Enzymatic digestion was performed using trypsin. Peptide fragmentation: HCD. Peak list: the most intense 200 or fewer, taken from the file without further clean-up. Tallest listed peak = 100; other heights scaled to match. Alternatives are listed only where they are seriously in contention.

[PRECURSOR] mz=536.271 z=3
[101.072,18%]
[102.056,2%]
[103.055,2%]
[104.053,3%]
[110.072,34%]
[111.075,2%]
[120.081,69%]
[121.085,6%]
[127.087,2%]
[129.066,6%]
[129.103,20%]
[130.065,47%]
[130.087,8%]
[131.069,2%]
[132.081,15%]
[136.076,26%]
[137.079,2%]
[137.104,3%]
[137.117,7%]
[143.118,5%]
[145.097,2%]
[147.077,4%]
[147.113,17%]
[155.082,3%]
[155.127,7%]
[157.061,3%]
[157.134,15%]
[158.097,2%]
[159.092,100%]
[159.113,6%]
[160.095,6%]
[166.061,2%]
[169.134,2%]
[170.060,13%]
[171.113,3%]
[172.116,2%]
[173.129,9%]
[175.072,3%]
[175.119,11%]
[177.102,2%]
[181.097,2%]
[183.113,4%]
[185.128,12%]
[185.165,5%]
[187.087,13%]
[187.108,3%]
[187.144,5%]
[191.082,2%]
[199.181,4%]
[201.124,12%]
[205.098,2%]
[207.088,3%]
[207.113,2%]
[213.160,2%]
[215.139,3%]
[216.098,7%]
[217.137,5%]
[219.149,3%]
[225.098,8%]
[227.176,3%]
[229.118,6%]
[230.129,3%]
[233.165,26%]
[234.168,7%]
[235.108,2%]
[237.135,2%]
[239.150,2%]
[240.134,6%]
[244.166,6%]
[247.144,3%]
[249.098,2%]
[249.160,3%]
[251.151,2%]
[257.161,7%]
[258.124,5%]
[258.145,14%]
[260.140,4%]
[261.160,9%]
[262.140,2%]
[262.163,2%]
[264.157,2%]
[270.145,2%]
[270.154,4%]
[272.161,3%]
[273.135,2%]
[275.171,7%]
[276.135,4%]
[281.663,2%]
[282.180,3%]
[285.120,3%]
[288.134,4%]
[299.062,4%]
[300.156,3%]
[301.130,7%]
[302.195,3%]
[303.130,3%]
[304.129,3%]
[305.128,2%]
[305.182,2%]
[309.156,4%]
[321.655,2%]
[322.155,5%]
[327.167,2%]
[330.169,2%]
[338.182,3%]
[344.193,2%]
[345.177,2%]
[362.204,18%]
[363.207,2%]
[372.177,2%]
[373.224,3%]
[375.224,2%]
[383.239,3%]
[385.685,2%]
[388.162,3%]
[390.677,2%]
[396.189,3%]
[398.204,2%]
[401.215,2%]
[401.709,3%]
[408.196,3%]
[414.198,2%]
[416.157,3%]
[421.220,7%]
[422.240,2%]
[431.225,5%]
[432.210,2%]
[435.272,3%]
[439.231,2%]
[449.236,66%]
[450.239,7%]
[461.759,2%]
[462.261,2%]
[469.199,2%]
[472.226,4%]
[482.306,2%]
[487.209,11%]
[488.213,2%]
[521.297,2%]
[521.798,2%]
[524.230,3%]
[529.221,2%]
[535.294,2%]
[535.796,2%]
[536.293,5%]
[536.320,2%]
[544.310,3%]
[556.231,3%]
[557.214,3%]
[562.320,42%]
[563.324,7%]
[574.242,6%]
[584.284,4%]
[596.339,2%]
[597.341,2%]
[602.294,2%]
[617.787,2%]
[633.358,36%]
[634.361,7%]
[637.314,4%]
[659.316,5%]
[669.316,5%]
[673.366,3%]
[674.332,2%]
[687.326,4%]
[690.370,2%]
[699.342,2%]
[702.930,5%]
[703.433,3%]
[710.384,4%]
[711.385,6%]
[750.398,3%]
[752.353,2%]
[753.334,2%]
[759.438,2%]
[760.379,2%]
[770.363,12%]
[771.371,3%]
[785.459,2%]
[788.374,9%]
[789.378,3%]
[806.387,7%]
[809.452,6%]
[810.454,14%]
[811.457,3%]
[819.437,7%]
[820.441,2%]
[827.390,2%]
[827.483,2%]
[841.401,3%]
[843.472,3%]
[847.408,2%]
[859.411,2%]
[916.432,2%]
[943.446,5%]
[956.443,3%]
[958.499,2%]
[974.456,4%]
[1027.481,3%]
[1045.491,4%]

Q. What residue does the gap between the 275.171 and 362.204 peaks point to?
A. Observed 87.033, residue mass 87.032, matched to serine (S).

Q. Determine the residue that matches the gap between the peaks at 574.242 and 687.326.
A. The gap is 113.084, which matches leucine or isoleucine (L/I), residue mass 113.084.

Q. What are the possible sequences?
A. WYHSLTWAISSQK
Confidence in the match: firm
Not ruled out: none found

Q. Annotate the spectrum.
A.
| m/z | ion |
|---|---|
| 101.072 | imm. Q |
| 110.072 | imm. H |
| 111.075 | imm. H isotope |
| 129.103 | y1-H2O |
| 130.087 | y1-NH3 |
| 136.076 | imm. Y |
| 137.079 | imm. Y isotope |
| 147.077 | internal-SS-CO |
| 147.113 | y1 |
| 157.061 | internal-SS-H2O |
| 157.134 | internal-AI-CO |
| 159.092 | imm. W |
| 160.095 | imm. W isotope |
| 173.129 | internal-SL-CO |
| 175.072 | internal-SS |
| 183.113 | internal-SL-H2O |
| 185.128 | internal-AI |
| 187.144 | internal-LT-CO |
| 201.124 | internal-SL |
| 207.088 | internal-HS-H2O |
| 215.139 | internal-LT |
| 216.098 | internal-SQ |
| 225.098 | internal-HS |
| 230.129 | internal-WA-CO |
| 257.161 | y2-H2O |
| 258.124 | internal-WA |
| 258.145 | y2-NH3 |
| 260.140 | internal-TW-CO |
| 272.161 | internal-AIS |
| 273.135 | internal-YH-CO |
| 275.171 | y2 |
| 281.663 | y5(2+) |
| 285.120 | internal-SSQ-H2O |
| 288.134 | internal-TW |
| 301.130 | internal-YH |
| 303.130 | internal-SSQ |
| 322.155 | a2 |
| 338.182 | internal-HSL |
| 344.193 | y3-H2O |
| 345.177 | y3-NH3 |
| 362.204 | y3 |
| 363.207 | y3 isotope |
| 385.685 | b6-H2O(2+) |
| 388.162 | internal-YHS |
| 401.215 | y7-H2O(2+) |
| 401.709 | y7-NH3(2+) |
| 431.225 | y4-H2O |
| 432.210 | y4-NH3 |
| 439.231 | internal-HSLT |
| 449.236 | y4 |
| 450.239 | y4 isotope |
| 469.199 | b3-H2O |
| 487.209 | b3 |
| 488.213 | b3 isotope |
| 544.310 | y5-H2O |
| 556.231 | b4-H2O |
| 562.320 | y5 |
| 563.324 | y5 isotope |
| 574.242 | b4 |
| 633.358 | y6 |
| 634.361 | y6 isotope |
| 669.316 | b5-H2O |
| 687.326 | b5 |
| 760.379 | a6 |
| 770.363 | b6-H2O |
| 771.371 | b6-H2O isotope |
| 788.374 | b6 |
| 789.378 | b6 isotope |
| 819.437 | y7 |
| 820.441 | y7 isotope |
| 956.443 | b7-H2O |
| 974.456 | b7 |
| 1027.481 | b8-H2O |
| 1045.491 | b8 |

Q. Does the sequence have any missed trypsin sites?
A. It has none.

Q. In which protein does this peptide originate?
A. Rho guanine nucleotide exchange factor 39 (ARHGEF39, Q8N4T4), residues 322 to 334.

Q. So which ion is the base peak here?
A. Assignment for m/z 159.092: imm. W, i.e. the immonium ion of tryptophan.